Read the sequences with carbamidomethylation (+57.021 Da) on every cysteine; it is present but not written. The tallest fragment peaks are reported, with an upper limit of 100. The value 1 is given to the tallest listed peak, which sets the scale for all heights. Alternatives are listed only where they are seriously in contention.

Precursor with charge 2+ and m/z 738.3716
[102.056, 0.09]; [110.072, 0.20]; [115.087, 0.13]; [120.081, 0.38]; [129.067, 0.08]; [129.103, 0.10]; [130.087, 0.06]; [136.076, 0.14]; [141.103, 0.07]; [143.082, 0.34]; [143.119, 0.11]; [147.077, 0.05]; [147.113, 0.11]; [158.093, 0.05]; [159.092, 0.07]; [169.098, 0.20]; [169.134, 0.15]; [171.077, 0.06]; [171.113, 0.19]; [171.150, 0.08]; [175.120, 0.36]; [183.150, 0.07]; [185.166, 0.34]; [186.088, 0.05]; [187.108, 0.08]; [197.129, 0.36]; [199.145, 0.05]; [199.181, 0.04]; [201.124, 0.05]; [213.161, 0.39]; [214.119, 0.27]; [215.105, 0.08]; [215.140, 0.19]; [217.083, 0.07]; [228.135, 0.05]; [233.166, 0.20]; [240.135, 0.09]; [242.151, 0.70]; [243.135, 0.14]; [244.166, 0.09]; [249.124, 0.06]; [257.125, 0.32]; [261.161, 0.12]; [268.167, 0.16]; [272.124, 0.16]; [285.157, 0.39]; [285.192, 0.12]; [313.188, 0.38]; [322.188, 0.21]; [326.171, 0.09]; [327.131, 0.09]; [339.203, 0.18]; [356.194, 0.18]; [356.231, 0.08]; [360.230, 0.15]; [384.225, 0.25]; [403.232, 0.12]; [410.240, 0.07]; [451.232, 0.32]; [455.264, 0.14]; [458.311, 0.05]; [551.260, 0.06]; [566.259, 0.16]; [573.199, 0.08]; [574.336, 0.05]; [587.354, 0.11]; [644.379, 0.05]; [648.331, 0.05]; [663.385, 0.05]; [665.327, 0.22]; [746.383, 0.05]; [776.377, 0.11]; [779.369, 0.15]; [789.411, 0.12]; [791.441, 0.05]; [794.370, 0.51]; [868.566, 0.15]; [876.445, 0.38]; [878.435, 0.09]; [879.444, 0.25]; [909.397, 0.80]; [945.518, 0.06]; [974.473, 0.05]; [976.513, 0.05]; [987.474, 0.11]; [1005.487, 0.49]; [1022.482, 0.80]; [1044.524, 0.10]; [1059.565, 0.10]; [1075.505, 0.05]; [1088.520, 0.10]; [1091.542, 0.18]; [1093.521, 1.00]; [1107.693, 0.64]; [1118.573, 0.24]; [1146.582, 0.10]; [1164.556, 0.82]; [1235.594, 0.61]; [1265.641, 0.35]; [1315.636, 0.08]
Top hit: (+26)-TSGIDTVQDSWIK (very weak)
Measured neutral mass: 1474.729 Da
Fragment annotation: 129.103 y1-H2O+ | 130.087 y1-NH3+ | 147.113 y1+ | 159.092 Imm-W | 187.108 a2+ | 215.105 b2+ | 272.124 b3+ | 648.331 y5+ | 976.513 y8+ | 1091.542 y9+

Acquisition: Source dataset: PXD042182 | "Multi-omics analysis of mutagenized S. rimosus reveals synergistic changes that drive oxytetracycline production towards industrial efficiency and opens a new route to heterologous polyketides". The sample under study is from Streptomyces rimosus subsp. rimosus. Sample details: material: cells. The protein sample was treated with trypsin for digestion. Instrument used: Q Exactive HF. Multiply charged fragments may be listed at their singly charged m/z, since the data were charge-deconvoluted.